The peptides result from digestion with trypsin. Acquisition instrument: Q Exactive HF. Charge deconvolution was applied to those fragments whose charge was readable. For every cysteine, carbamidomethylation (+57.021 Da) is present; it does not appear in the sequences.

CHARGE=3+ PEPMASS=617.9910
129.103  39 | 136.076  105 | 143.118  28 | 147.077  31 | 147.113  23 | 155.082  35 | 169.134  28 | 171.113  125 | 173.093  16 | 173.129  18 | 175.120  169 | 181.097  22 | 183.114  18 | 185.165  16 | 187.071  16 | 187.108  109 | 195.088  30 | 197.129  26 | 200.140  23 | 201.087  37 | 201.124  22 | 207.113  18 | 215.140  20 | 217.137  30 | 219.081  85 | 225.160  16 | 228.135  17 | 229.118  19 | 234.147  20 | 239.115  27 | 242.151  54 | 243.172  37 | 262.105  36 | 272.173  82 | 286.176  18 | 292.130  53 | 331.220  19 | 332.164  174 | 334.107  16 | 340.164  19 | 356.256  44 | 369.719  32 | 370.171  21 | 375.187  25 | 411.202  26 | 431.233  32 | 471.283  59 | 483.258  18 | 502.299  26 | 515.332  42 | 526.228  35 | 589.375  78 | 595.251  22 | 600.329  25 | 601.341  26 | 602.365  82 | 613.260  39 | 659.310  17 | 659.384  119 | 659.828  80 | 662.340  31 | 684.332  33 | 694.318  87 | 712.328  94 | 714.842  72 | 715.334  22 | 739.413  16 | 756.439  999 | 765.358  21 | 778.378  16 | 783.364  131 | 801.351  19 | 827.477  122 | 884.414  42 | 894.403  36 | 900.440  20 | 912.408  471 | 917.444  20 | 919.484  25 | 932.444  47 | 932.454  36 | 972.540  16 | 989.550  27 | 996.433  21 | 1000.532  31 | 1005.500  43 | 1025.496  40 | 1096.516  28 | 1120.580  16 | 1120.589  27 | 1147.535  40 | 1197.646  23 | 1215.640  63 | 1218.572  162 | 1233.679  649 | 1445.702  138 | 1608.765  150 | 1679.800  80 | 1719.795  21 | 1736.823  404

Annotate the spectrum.
y1 +R 175.120; y5 515.332; y6 +S 602.365; y7 +G 659.384; y8 +P 756.439; y9 +A 827.477; b3 +TTH 340.164; b4 +A 411.202; b5 +D 526.228; b6 +S 613.260; b7 +V 712.328; b8 +A 783.364; b9 +E 912.408; b10 +I 1025.496; y8-NH3 739.413; y8-H2O 2+ 369.719; b6-H2O 595.251; b7-H2O 694.318; b8-H2O 765.358; b9-H2O 894.403; a7 684.332; a9 884.414; GAI internal 242.151; PGSGA internal 370.171; PGSGAI internal 483.258

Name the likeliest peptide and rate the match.
1. TTHADSVAEIAPGSGAIVR (firm)

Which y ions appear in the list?
y1, y5, y6, y7, y8 and y9.

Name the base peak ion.
The signal at m/z 756.439 is annotated y8: the last 8 residues (PGSGAIVR), charge 1+.

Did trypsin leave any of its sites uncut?
Zero missed sites.